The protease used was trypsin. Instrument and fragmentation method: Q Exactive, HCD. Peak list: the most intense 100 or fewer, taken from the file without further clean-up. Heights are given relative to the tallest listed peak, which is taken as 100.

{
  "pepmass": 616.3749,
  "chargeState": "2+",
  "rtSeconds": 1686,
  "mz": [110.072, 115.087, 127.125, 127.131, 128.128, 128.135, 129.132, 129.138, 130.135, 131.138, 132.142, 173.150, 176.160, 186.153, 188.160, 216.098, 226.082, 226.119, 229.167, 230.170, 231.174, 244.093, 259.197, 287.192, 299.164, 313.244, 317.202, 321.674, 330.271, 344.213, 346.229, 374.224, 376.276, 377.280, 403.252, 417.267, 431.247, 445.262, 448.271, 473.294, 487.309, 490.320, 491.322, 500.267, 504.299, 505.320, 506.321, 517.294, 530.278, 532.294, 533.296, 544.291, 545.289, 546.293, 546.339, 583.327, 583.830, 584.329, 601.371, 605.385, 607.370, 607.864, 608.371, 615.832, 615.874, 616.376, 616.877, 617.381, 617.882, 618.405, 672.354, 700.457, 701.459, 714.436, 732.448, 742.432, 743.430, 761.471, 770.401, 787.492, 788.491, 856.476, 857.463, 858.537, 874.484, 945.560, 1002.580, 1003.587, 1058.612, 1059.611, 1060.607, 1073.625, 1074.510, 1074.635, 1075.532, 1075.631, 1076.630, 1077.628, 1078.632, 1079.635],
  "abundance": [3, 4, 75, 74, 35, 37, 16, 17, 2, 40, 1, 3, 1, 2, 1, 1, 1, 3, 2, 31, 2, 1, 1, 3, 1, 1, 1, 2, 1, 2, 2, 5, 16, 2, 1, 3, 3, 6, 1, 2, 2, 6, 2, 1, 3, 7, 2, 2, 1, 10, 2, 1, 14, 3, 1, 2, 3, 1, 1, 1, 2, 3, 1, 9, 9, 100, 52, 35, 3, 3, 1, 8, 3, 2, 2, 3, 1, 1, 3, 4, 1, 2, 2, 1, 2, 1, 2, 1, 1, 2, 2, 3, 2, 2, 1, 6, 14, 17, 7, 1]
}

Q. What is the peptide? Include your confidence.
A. [TMT6plex]-GSASPINK[TMT6plex] - high, 99%

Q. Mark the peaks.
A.
- 376.28: y1+
- 490.32: y2+
- 700.46: y4+
- 787.49: y5+
- 945.56: y7+
- 287.19: b1+
- 374.22: b2+
- 445.26: b3+
- 532.29: b4+
- 742.43: b6+
- 856.48: b7+
- 473.29: y2-NH3+
- 259.20: a1+
- 346.23: a2+
- 417.27: a3+
- 504.30: a4+
- 714.44: a6+
- 607.37: precursor-H2O++
- 607.86: precursor-NH3++
- 616.38: precursor++
- 230.17: tag ion
- 127.13: reporter ion
- 127.13: reporter ion
- 128.13: reporter ion
- 128.14: reporter ion
- 129.13: reporter ion
- 129.14: reporter ion
- 130.14: reporter ion
- 131.14: reporter ion
- 132.14: reporter ion M+1
- 231.17: tag ion M+1
- 377.28: y1+ M+1
- 491.32: y2+ M+1
- 533.30: b4+ M+1
- 608.37: precursor-NH3++ M+1
- 616.88: precursor++ M+1
- 617.38: precursor++ M+2
- 617.88: precursor++ M+3
- 701.46: y4+ M+1
- 743.43: b6+ M+1
- 788.49: y5+ M+1
Likely interfering peptide: [TMT6plex]-NSNPQTNENLEK[TMT6plex] (3+, m/z 616.00): b2+ 431.25, y2+ 505.32, b3+ 545.29, y3+ 618.41, y4+ 732.45, b5+ 770.40